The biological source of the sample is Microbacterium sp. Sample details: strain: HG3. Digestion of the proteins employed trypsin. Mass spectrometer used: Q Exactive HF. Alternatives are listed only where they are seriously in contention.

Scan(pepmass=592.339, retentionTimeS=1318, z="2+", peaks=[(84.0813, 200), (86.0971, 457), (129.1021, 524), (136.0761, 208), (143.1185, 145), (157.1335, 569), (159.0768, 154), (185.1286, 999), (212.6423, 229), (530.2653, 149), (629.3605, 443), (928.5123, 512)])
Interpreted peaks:
629.3605: y7
928.5123: y10
185.1286: b2
129.1021: y1-H2O
157.1335: a2
84.0813: K-NH3 immonium
86.0971: L/I immonium
Candidates:
- ALAPTTPATAAAK: good, 90%
Elemental formula: C52H90N14O17 | Calculated monoisotopic mass: 1182.6608 Da | Intensity explained: 81% | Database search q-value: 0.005